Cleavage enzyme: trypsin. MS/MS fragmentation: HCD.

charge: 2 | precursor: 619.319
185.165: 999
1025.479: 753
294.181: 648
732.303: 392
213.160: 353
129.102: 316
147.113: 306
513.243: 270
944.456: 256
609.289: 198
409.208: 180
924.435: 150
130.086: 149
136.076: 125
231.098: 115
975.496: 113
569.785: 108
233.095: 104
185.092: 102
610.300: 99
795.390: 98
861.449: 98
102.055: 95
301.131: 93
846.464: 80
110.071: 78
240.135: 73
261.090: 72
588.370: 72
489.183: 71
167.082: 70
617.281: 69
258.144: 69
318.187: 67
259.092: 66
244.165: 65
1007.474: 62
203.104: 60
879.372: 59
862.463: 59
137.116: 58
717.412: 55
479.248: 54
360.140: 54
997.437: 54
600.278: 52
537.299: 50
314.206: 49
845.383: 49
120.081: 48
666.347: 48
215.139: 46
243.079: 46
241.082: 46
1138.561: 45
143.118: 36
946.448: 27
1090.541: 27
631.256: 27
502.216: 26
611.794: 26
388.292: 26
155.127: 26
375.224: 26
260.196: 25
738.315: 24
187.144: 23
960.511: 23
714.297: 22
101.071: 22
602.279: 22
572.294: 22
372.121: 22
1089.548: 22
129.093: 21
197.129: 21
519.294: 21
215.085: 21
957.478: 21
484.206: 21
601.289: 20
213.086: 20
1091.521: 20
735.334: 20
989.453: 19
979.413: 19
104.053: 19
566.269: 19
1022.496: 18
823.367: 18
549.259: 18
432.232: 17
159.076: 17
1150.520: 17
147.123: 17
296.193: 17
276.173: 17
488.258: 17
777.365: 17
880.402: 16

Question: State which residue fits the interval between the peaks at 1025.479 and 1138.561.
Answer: That is a gap of 113.082, so it matches leucine or isoleucine (L/I) (residue mass 113.084).

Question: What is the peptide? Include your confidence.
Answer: VITEEEKN(+0.98)FK (almost certain)

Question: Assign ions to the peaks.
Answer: 185.17 -> a2 | 1025.48 -> y8 | 294.18 -> y2 | 213.16 -> b2 | 129.10 -> y1-H2O | 147.11 -> y1 | 513.24 -> y8++ | 944.46 -> b8 | 409.21 -> y3 | 924.44 -> y7 | 130.09 -> y1-NH3 | 231.10 -> int(TE) | 569.79 -> y9++ | 795.39 -> y6 | 102.06 -> imm. E | 240.14 -> int(EK-H2O) | 489.18 -> int(TEEE) | 258.14 -> int(EK) | 259.09 -> int(EE) | 1007.47 -> y8-H2O | 203.10 -> int(TE-CO) | 360.14 -> int(TEE) | 537.30 -> y4 | 314.21 -> b3 | 120.08 -> imm. F | 666.35 -> y5 | 215.14 -> int(IT) | 241.08 -> int(EE-H2O) | 1138.56 -> y9 | 502.22 -> int(EEKN(+0.98)) | 187.14 -> int(IT-CO) | 572.29 -> b5 | 197.13 -> int(IT-H2O) | 519.29 -> y4-H2O | 213.09 -> int(TE-H2O) | 1091.52 -> b9 | 296.19 -> b3-H2O | 276.17 -> y2-H2O